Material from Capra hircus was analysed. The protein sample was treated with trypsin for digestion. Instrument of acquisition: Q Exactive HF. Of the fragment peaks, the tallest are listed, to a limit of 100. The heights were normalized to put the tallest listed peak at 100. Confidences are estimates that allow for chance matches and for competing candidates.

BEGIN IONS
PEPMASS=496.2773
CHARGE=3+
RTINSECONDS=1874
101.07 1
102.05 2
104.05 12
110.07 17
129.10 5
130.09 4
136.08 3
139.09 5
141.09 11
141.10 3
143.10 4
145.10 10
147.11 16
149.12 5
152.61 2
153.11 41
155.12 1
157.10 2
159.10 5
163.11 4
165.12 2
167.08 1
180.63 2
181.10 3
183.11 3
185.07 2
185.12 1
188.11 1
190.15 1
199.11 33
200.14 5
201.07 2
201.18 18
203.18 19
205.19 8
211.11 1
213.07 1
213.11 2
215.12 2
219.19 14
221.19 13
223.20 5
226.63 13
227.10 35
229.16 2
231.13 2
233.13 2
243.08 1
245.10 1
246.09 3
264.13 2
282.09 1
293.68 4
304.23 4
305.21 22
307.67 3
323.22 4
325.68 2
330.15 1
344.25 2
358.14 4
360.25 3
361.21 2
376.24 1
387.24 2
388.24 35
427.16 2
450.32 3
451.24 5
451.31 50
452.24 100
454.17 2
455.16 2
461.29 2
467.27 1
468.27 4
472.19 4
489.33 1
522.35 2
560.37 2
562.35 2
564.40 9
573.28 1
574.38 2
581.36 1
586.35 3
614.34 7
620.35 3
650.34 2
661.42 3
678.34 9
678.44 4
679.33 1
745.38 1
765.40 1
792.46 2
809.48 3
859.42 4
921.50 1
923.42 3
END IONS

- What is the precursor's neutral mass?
  1485.810 Da, i.e. (m/z − 1.00728) × 3.

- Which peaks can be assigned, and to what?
  451.31: y1
564.40: y2
678.44: y3
809.48: y4
452.24: b1
678.34: b3
923.42: b5
661.42: y3-NH3
792.46: y4-NH3
921.50: y5-NH3
614.34: b3-CH4SO
745.38: b4-CH4SO
859.42: b5-CH4SO
650.34: a3
102.05: imm(E)
104.05: imm(M)
305.21: cleaved tag

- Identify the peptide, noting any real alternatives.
  * [+304.2054]-M[+15.9949]PEMNIK[+304.2054] - firm

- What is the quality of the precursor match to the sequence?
  Error -3.0 ppm vs. calculated m/z 496.2788.

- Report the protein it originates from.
  AHNAK nucleoprotein (AHNAK, A0A452EQJ4), residues 741 to 747; it is shared, with other genes numbering 2.

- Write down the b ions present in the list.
  b1, b3 and b5.